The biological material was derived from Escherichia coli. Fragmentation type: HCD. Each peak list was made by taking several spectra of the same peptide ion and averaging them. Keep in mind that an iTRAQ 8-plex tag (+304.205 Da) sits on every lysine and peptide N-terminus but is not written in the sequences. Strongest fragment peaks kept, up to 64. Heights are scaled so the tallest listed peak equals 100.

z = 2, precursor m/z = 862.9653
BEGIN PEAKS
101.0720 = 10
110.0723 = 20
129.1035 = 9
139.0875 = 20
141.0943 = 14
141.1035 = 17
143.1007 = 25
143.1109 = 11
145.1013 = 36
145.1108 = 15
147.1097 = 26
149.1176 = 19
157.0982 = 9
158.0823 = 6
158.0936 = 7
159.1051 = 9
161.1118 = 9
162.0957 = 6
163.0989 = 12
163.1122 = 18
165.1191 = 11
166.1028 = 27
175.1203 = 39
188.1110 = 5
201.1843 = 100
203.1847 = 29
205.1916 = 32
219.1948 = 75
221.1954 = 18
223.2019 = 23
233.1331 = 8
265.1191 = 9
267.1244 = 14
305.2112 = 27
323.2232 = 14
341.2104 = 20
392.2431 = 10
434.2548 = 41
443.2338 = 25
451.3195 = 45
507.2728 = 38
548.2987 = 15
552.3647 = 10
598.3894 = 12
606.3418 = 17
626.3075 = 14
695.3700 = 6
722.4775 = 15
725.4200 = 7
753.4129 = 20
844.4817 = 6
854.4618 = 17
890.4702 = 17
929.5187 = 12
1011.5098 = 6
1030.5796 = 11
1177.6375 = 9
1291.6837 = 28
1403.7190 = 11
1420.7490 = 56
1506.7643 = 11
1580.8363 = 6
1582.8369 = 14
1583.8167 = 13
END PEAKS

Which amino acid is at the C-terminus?
Arginine, R.

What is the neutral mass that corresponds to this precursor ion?
1723.916 Da, which is the difference m/z − 1.00728 multiplied by 2.

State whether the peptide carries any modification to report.
None to report.

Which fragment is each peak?
175.12 y1 +R; 929.52 y8; 1030.58 y9 +T; 1177.64 y10 +F; 1291.68 y11 +N; 434.25 b1 +E; 548.30 b2 +N; 695.37 b3 +F; 1011.51 b6 +TTN; 158.09 y1-NH3; 507.27 y9-NH3²⁺; 854.46 parent-NH3²⁺; 101.07 imm. Q; 305.21 intact tag

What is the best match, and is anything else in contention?
ENFTTNLNQLAR (prob. 0.99)

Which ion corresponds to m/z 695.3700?
Ion b3 is the peak at m/z 695.3700: the first 3 residues (ENF), charge 1+.

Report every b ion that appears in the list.
b1, b2, b3 and b6.

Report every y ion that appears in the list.
y1, y8, y9, y10 and y11.

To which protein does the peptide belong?
ATP-dependent Clp protease ATP-binding subunit ClpA (clpA, P0ABH9), residues 170 to 181.